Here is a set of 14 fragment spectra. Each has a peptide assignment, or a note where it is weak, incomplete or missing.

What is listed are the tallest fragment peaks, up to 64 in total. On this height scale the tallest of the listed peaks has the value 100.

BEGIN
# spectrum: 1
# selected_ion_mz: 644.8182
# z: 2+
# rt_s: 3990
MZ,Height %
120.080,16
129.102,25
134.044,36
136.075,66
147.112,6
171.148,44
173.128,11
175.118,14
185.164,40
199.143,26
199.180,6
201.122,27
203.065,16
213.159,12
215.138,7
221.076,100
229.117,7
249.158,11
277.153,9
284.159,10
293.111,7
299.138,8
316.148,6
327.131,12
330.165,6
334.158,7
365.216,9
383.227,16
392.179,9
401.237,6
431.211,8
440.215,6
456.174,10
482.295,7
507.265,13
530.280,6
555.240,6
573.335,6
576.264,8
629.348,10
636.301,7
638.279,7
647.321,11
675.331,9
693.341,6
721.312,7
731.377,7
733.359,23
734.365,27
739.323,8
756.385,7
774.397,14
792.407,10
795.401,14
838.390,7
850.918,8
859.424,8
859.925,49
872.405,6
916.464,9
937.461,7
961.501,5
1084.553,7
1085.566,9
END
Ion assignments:
134.044	y1
136.075	Y immonium
171.148	a2
173.128	internal VT-CO
199.143	b2
201.122	internal VT
203.065	y2-H2O
221.076	y2
229.117	internal VE
249.158	internal YL-CO
277.153	internal YL
293.111	internal EY
299.138	internal YY-CO
316.148	y3-H2O
327.131	internal YY
330.165	internal TVE
334.158	y3
383.227	b4-H2O
392.179	internal VEY
401.237	b4
431.211	internal TTVE
440.215	internal YYL
456.174	internal EYY
482.295	b5-H2O
555.240	internal VEYY
629.348	b6
636.301	p-NH3(2+)
774.397	b7-H2O
792.407	b7
937.461	b8-H2O
Plausible peptides:
  VVTTVEYYLSD - almost certain
Formula: C59H89N11O21
Calculated monoisotopic mass: 1287.6234 Da
Protein match: Periplasmic protein (VC_A0167, Q9KMZ9)

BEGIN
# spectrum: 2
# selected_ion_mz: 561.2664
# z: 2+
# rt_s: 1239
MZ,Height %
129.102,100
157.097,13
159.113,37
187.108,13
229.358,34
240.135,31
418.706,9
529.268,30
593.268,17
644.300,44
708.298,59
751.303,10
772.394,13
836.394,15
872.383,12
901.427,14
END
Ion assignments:
129.102	a2
157.097	b2
418.706	y7(2+)
529.268	b5
593.268	y5
644.300	y6-CH4SO
708.298	y6
772.394	y7-CH4SO
836.394	y7
Plausible peptides:
  GVEKDEAM[+15.9949]AR - highly likely
Formula: C44H76N14O18S
Calculated monoisotopic mass: 1120.5183 Da
Protein match: ATP-dependent RNA helicase DeaD (deaD, Q9KLE2)

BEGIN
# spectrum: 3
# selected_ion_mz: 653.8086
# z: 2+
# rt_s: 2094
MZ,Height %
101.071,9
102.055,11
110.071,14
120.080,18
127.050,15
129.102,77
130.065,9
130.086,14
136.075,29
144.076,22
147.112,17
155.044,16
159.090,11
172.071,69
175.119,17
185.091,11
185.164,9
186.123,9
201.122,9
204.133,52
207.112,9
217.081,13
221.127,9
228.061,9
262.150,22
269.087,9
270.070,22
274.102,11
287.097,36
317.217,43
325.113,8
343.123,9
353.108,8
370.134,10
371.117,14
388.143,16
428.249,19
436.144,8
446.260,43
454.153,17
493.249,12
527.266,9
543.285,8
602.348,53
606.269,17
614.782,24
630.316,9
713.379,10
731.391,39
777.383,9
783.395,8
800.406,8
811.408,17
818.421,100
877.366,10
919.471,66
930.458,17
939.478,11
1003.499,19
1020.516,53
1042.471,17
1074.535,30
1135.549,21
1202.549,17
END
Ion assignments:
102.055	E immonium
129.102	y1-H2O
130.086	y1-NH3
144.076	a2
147.112	y1
155.044	b2-NH3
172.071	b2
186.123	y2-H2O
204.133	y2
217.081	internal DT
269.087	b3-H2O
270.070	b3-NH3
274.102	internal GDT
287.097	b3
317.217	y3
370.134	b4-H2O
371.117	b4-NH3
388.143	b4
428.249	y4-H2O
446.260	y4
602.348	y6
713.379	y7-H2O
731.391	y7
800.406	y8-H2O
818.421	y8
919.471	y9
1020.516	y10
1135.549	y11
Plausible peptides:
  NGDTTSEGVELGK - almost certain
Formula: C52H87N15O24
Calculated monoisotopic mass: 1305.6048 Da
Protein match: ATP-dependent Clp protease ATP-binding subunit ClpX (clpX, Q9KQS7)

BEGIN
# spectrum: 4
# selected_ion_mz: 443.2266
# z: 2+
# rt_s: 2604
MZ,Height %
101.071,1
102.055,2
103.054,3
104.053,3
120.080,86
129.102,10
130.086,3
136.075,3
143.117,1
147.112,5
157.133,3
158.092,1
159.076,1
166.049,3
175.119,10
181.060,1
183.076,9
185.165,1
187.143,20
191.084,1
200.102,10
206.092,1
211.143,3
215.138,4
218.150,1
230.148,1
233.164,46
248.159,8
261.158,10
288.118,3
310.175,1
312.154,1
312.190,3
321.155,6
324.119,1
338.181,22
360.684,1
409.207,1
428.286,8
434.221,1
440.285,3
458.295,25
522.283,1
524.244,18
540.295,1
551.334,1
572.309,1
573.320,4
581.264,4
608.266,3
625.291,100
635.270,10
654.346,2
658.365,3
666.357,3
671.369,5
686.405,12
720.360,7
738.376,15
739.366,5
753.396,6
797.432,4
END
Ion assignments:
102.055	E immonium
120.080	F immonium
136.075	Y immonium
158.092	y1-NH3
159.076	internal TG
175.119	y1
187.143	internal LT-CO
215.138	internal LT
233.164	a2
261.158	b2
288.118	internal TGE
321.155	y2-NH3
338.181	y2
360.684	y6-H2O(2+)
434.221	p-H2O(2+)
524.244	y4
608.266	y5-NH3
625.291	y5
720.360	y6-H2O
738.376	y6
Plausible peptides:
  FLTGEYR - highly likely
Formula: C41H60N10O12
Calculated monoisotopic mass: 884.4392 Da
Protein match: Thymidine phosphorylase (deoA, Q9KPL8)

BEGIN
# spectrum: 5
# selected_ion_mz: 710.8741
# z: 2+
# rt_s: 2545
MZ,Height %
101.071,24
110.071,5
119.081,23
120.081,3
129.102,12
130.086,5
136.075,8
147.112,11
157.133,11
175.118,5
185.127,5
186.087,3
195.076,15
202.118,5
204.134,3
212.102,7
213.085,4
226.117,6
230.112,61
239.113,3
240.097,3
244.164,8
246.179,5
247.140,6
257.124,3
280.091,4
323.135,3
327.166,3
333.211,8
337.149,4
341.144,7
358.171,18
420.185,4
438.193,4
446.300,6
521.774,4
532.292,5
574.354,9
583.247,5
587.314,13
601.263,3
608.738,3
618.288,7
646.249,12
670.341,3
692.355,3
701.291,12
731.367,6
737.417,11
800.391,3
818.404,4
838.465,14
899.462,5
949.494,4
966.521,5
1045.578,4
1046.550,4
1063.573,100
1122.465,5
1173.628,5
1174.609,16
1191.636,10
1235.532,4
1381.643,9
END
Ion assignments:
101.071	Q immonium
129.102	y1-H2O
130.086	y1-NH3
136.075	Y immonium
147.112	y1
202.118	a2
212.102	b2-H2O
213.085	b2-NH3
226.117	internal QP
230.112	b2
246.179	y2
257.124	internal QQ
327.166	internal PQT
333.211	y3
341.144	b3-NH3
358.171	b3
438.193	b4-NH3
446.300	y4
532.292	y9(2+)
574.354	y5
587.314	y10-H2O(2+)
618.288	internal PQTYQ
731.367	internal PQTYQL
737.417	y6
838.465	y7
949.494	y8-NH3
966.521	y8
1046.550	y9-NH3
1063.573	y9
1173.628	y10-H2O
1174.609	y10-NH3
1191.636	y10
Plausible peptides:
  TQQPQTYQLSVK - almost certain
Formula: C62H101N17O21
Calculated monoisotopic mass: 1419.7358 Da
Protein match: FixG-related protein (VC_0036, Q9KVV3)

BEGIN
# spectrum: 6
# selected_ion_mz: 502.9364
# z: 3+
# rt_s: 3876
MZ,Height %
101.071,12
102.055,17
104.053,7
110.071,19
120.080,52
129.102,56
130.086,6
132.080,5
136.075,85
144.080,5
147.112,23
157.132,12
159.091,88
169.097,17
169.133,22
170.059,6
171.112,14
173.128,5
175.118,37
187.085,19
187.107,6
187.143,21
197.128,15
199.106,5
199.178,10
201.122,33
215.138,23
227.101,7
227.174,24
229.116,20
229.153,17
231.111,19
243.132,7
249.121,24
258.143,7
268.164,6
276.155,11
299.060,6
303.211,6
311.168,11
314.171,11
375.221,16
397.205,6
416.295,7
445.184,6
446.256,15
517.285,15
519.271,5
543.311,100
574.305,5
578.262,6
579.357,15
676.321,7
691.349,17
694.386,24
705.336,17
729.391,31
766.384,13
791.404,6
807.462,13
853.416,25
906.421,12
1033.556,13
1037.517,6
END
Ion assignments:
102.055	E immonium
136.075	Y immonium
175.118	y1
303.211	y2
416.295	y3
517.285	y8(2+)
574.305	y9(2+)
579.357	y4
694.386	y5
807.462	y6
1033.556	y8
Plausible peptides:
  YPVNPEIDYIKR - almost certain
Formula: C70H107N17O20
Calculated monoisotopic mass: 1505.7878 Da
Protein match: Signal peptidase I (VC_2462, Q9KPB1)

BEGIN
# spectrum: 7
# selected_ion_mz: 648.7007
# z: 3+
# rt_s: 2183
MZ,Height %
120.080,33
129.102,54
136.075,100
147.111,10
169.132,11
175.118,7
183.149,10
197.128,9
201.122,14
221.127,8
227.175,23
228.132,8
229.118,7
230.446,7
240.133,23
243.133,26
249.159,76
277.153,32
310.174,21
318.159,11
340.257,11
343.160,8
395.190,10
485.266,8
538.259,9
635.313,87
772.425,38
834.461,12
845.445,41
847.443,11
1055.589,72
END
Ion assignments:
136.075	Y immonium
175.118	y1
227.175	internal LL
243.133	internal LE
249.159	a2
277.153	b2
318.159	y5(2+)
485.266	b8-NH3(2+)
538.259	y4
635.313	y5
834.461	y14(2+)
845.445	y7
1055.589	y9
Plausible peptides:
  YLLELEKPLPLPAYER - highly likely
Formula: C93H146N20O25
Calculated monoisotopic mass: 1943.0768 Da
Protein match: Glycine--tRNA ligase alpha subunit (glyQ, Q9KVW7)

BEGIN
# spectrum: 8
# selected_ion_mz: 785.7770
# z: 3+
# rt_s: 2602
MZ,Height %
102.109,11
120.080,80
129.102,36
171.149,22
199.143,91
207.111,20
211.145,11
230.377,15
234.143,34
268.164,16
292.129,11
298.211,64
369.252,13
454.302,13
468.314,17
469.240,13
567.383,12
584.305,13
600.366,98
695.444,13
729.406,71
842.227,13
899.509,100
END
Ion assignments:
120.080	F immonium
129.102	y1-H2O
171.149	a2
199.143	b2
234.143	y2
268.164	internal PVA
292.129	internal SFG
298.211	b3
468.314	b5
567.383	b6
600.366	y6
695.444	b8
729.406	y7
899.509	y9
Plausible peptides:
  VVVIGVGALDAIDSFGIEPVAVSK - highly likely
Formula: C108H179N25O33
Calculated monoisotopic mass: 2354.3097 Da
Protein match: Iron(III) ABC transporter, periplasmic iron-compound-binding protein (VC_A0227, Q9KMU2)

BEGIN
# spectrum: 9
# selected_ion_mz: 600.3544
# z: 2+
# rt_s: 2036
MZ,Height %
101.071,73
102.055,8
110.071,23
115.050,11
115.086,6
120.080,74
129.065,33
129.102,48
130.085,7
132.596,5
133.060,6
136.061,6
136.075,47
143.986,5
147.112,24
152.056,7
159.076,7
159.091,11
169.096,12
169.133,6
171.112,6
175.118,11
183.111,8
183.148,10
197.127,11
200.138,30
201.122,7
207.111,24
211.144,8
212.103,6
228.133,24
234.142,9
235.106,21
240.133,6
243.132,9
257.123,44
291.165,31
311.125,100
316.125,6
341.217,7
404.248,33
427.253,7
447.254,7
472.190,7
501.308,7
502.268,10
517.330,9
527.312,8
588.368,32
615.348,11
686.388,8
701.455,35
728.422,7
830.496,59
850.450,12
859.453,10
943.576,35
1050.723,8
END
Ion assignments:
101.071	a2
102.055	E immonium
129.065	b2
129.102	y1-H2O
130.085	y1-NH3
147.112	y1
234.142	y2
257.123	b3
291.165	y3
404.248	y4
427.253	internal IELA
517.330	y5
527.312	y10-H2O(2+)
588.368	y6
701.455	y7
830.496	y8
943.576	y9
Plausible peptides:
  GAQIELAIIGSK - almost certain
Formula: C53H94N14O17
Calculated monoisotopic mass: 1198.6921 Da
Protein match: ATP synthase gamma chain (atpG, Q9KNH4)

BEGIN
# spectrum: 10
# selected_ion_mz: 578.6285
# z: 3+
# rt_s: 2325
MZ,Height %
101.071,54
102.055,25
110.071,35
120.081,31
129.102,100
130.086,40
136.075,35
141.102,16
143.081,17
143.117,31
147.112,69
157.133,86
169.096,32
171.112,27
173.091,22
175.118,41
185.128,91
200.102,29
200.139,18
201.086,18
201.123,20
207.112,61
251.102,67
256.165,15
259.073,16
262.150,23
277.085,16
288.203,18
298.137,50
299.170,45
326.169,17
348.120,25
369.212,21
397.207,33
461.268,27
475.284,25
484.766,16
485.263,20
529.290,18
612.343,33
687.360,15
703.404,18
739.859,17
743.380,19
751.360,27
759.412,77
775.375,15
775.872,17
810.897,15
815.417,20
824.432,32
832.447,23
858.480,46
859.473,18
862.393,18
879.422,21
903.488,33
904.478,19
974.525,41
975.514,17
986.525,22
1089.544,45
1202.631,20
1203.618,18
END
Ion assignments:
102.055	E immonium
129.102	y1-H2O
130.086	y1-NH3
147.112	y1
157.133	a2
185.128	b2
256.165	b3
348.120	internal AEM[+15.9949]
461.268	y5
703.404	y7
739.859	y14(2+)
743.380	y15-CH4SO(2+)
775.375	y15(2+)
775.872	y15(2+) iso1
810.897	y16(2+)
815.417	y8-NH3
832.447	y8
903.488	y9
974.525	y10
1089.544	y11
1202.631	y12
Plausible peptides:
  LAAEM[+15.9949]LDAAENKGSAVK - almost certain
Formula: C72H124N20O27S
Calculated monoisotopic mass: 1732.8666 Da
Protein match: Small ribosomal subunit protein uS7 (rpsG, Q9KUZ8)

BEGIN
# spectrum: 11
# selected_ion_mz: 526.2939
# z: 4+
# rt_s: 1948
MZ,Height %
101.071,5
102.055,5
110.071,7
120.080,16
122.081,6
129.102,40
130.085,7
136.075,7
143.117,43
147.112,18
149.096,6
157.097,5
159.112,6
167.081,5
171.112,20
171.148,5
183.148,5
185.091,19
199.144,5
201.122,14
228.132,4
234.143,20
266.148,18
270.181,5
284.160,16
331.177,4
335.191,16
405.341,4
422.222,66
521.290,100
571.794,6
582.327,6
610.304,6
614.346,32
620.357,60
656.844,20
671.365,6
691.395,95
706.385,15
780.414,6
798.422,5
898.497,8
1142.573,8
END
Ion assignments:
102.055	E immonium
129.102	b2(2+)
130.085	y1-NH3
143.117	internal GL-CO
147.112	y1
157.097	internal GV
167.081	internal PS-H2O
171.112	internal GL
171.148	internal VV-CO
185.091	internal PS
199.144	internal VV
228.132	internal GGL
234.143	y2
266.148	internal PSV-H2O
270.181	internal LGV
284.160	internal PSV
335.191	y3
422.222	y4
521.290	y5
571.794	b11(2+)
614.346	b5
620.357	y6
656.844	b13(2+)
691.395	y7
706.385	b14(2+)
780.414	b7-H2O
798.422	b7
1142.573	b11
Plausible peptides:
  KKDELPSVMGGLGVAVVSTSK - almost certain
Formula: C91H160N24O30S
Calculated monoisotopic mass: 2101.1453 Da
Protein match: Small ribosomal subunit protein uS8 (rpsH, Q9KNZ8)

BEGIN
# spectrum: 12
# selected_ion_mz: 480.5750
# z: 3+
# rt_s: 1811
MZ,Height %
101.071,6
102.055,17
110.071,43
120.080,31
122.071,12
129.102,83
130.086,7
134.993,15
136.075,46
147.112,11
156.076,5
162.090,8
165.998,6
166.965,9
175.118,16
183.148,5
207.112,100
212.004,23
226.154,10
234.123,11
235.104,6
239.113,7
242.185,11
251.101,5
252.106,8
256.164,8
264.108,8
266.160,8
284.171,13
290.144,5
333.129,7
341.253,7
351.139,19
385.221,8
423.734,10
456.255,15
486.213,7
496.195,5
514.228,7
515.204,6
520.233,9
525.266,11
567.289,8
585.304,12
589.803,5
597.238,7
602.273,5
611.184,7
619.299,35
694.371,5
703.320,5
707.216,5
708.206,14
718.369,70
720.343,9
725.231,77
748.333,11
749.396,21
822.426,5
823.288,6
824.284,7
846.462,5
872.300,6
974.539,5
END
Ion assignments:
102.055	E immonium
120.080	F immonium
129.102	y1-H2O
130.086	y1-NH3
136.075	Y immonium
147.112	y1
234.123	a2
589.803	y10(2+)
749.396	y6
974.539	y8
Plausible peptides:
  NFGM[+15.9949]PKPEGYRK - highly likely
Formula: C64H98N18O18S
Calculated monoisotopic mass: 1438.7027 Da
Protein match: Acetyl-coenzyme A carboxylase carboxyl transferase subunit alpha (accA, Q9KPW8)

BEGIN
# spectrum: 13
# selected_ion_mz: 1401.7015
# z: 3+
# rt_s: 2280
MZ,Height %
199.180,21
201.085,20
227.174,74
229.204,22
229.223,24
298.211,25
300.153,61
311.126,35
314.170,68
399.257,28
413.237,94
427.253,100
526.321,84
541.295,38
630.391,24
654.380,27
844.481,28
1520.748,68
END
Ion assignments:
199.180	a2
201.085	internal AE
227.174	b2
298.211	b3
300.153	internal AEV
314.170	internal LAE
399.257	a4
413.237	internal LAEV
427.253	b4
526.321	b5
630.391	y6
654.380	b6
844.481	y8
1520.748	y14
Plausible peptides:
  ILAEVQPDEVYNLGAQSHVAVSFQSPEYTADVDAIGTLR - about even

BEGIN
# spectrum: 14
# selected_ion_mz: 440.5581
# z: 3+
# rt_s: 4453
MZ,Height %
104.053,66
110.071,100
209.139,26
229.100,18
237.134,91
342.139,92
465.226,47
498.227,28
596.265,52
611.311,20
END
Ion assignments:
104.053	M immonium
110.071	H immonium
209.139	a2
229.100	internal PM
237.134	b2
342.139	y3
465.226	b4
498.227	y5
596.265	b5
611.311	y6
Plausible peptides:
  HVPMMLIGVHGE - almost certain
Formula: C58H94N16O15S2
Calculated monoisotopic mass: 1318.6526 Da
Protein match: Lipoprotein-related protein (VC_1064, Q9KT41)

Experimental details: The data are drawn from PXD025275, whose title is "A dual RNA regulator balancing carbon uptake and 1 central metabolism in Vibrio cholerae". The sample analysed here came from Vibrio cholerae O1 biovar El Tor str. N16961. Experimental condition: material: cell lysate immunoprecipitate; genotype: wild type with SPA-tagged vcdP over-expression plasmid; treatment: anti-FLAG pull-down; medium: LB; time: mid-log phase. Enzyme: trypsin. Run on Q Exactive Plus, fragmented with HCD.